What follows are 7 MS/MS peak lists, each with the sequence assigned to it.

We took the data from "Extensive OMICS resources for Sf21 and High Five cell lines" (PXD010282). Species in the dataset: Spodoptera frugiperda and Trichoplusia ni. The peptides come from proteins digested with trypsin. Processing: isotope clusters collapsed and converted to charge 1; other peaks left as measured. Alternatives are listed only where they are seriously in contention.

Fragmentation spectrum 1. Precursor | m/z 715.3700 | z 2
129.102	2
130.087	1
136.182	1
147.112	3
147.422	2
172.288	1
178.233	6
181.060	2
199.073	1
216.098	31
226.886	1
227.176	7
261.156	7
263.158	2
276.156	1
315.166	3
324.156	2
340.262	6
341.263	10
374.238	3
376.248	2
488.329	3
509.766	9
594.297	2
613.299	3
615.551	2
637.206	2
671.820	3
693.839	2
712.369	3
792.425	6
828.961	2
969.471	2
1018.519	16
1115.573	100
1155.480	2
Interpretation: SQVPPEFAAVQEK
Confidence: confident, 99%
Alternatives: none
Molecular formula: C64H100N16O21; Bond coverage: 6 of 12; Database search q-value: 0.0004
Labelled peaks:
129.102,y1-H2O
130.087,y1-NH3
147.112,y1
199.073,b2-NH3
216.098,b2
276.156,y2
315.166,b3
324.156,int PPE
509.766,y9++
613.299,int PPEFAA
792.425,y7
1018.519,y9
1115.573,y10

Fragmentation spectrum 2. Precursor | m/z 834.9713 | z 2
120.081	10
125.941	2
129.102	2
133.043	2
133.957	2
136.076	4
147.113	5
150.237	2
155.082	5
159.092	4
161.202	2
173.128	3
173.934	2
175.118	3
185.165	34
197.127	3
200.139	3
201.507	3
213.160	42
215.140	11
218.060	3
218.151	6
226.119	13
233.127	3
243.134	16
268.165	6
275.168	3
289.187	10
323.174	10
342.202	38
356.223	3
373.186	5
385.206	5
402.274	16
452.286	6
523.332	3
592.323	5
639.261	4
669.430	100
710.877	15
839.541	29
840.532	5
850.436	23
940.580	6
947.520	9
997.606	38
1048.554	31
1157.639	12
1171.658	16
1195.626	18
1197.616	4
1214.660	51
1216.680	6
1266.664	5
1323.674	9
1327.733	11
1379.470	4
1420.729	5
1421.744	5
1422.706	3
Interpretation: VLELGC[Carbamidomethyl]GTGLPGILAAK
Confidence: confident, 99%
Alternatives: none
Molecular formula: C74H129N19O22S; Bond coverage: 12 of 16; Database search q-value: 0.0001
Labelled peaks:
129.102,y1-H2O
133.043,imm C(cam)
147.113,y1
155.082,int PG
185.165,a2
200.139,y2-H2O
213.160,b2
215.140,int LE-CO
218.060,int GC[Carbamidomethyl]
218.151,y2
243.134,int LE
268.165,int GLP
289.187,y3
342.202,b3
402.274,y4
452.286,int PGILA
669.430,y7
839.541,y9
940.580,y10
997.606,y11
1157.639,y12
1214.660,y13
1327.733,y14

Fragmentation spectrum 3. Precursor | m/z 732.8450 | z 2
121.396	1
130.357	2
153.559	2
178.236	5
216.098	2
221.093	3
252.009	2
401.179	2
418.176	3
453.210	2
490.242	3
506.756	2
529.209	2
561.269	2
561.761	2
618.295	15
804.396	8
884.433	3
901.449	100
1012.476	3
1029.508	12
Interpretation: YGSQQPSVGAGGSGGR
Confidence: fairly confident, 90%
Alternatives: none
Molecular formula: C59H93N21O23; Bond coverage: 7 of 15; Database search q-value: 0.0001; Species: Trichoplusia ni
Labelled peaks:
216.098,int SQ
221.093,b2
401.179,int GSQQ
418.176,b4-H2O
490.242,y6
561.269,y7
618.295,y8
804.396,y10
901.449,y11
1012.476,y12-NH3
1029.508,y12

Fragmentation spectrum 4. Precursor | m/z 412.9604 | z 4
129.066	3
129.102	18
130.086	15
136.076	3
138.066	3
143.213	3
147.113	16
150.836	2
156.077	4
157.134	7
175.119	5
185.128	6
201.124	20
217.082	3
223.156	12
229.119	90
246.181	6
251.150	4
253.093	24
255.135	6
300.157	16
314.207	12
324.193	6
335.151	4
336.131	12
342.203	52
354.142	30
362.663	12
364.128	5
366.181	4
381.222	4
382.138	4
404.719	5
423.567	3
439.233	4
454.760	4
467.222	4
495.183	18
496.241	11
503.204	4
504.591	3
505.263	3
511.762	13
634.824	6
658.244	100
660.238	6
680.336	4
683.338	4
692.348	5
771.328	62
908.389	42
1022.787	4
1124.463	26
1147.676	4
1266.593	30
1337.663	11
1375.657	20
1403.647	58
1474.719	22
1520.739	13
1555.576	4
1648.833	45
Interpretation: HDEWRPAERPEVK
Confidence: confident, 99%
Alternatives: none
Molecular formula: C72H109N23O22; Bond coverage: 6 of 12; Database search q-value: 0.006; Species: Trichoplusia ni
Labelled peaks:
129.102,y1-H2O
130.086,y1-NH3
147.113,y1
246.181,y2
253.093,b2
354.142,a3
362.663,b5++
364.128,b3-H2O
382.138,b3
504.591,y12+++
1375.657,a11
1403.647,b11

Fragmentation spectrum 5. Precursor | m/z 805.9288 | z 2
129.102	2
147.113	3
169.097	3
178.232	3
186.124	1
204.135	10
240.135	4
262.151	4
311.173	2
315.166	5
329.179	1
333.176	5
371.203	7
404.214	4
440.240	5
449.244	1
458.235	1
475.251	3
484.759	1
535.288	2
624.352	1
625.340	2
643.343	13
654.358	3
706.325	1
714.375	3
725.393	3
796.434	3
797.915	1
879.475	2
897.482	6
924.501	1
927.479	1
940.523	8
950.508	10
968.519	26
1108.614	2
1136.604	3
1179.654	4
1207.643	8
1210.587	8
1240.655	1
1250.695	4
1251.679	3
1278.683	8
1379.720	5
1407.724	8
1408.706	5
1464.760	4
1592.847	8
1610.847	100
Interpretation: RVDSPVAATAPAAAEGK
Confidence: confident, 99%
Alternatives: none
Molecular formula: C68H115N21O24; Bond coverage: 12 of 16; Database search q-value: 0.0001
Labelled peaks:
129.102,y1-H2O
147.113,y1
169.097,int AP
186.124,y2-H2O
204.135,y2
240.135,int APA
311.173,int APAA
315.166,y3-H2O
333.176,y3
371.203,b3
404.214,y4
440.240,b9-H2O++
449.244,b9++
458.235,b4
475.251,y5
484.759,b10++
643.343,y7
654.358,b6
714.375,y8
725.393,b7
796.434,b8
879.475,b9-H2O
897.482,b9
940.523,a10
950.508,b10-H2O
968.519,b10
1108.614,a12
1136.604,b12
1179.654,a13
1207.643,b13
1240.655,y14
1278.683,b14
1379.720,a15
1407.724,b15
1464.760,b16
1610.847,precursor

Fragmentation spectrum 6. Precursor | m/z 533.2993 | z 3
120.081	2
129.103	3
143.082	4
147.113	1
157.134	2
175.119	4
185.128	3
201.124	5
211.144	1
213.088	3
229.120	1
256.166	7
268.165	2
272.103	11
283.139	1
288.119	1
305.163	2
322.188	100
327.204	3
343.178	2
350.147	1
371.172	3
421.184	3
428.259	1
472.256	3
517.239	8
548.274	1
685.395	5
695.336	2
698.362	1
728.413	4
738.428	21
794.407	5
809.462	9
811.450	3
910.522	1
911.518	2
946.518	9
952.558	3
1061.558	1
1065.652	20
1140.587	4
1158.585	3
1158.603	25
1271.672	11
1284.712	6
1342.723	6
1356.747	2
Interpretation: AALALPDHAPQLAGPR
Confidence: confident, 99%
Alternatives: none
Molecular formula: C71H116N22O20; Bond coverage: 9 of 15; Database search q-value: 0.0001; Species: Trichoplusia ni
Labelled peaks:
143.082,b2
175.119,y1
256.166,b3
327.204,b4
350.147,int PDH
421.184,int PDHA
728.413,y14++
738.428,y7
809.462,y8
946.518,y9
1061.558,y10
1140.587,y11-H2O
1158.603,y11
1271.672,y12
1342.723,y13

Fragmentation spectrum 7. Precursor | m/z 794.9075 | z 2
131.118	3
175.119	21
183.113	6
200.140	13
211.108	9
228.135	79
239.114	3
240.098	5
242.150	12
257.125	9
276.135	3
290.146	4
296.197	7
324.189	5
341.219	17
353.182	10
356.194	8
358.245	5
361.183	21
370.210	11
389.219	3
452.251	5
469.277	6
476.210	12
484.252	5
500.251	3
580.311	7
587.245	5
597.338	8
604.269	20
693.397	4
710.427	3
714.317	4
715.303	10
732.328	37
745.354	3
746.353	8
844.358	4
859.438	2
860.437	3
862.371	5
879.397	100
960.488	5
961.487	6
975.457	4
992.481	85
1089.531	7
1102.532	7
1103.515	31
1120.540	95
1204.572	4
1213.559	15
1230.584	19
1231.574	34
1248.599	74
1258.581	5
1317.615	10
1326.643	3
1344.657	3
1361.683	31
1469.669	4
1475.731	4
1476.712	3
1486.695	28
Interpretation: INIQQLFQQDADR
Confidence: confident, 99%
Alternatives: none
Molecular formula: C68H109N21O23; Bond coverage: 12 of 12; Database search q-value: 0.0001; Species: Trichoplusia ni
Labelled peaks:
175.119,y1
200.140,a2
211.108,b2-NH3
228.135,b2
242.150,int IQ
257.125,int QQ
276.135,int FQ
290.146,y2
324.189,b3-NH3
341.219,b3
356.194,int NIQ
361.183,y3
370.210,int IQQ
389.219,int QLF
452.251,b4-NH3
469.277,b4
476.210,y4
484.252,int NIQQ
580.311,b5-NH3
587.245,y5-NH3
597.338,b5
604.269,y5
693.397,b6-NH3
710.427,b6
714.317,y6-H2O
715.303,y6-NH3
732.328,y6
862.371,y7-NH3
879.397,y7
975.457,y8-NH3
992.481,y8
1102.532,y9-H2O
1103.515,y9-NH3
1120.540,y9
1230.584,y10-H2O
1231.574,y10-NH3
1248.599,y10
1344.657,y11-NH3
1361.683,y11
1475.731,y12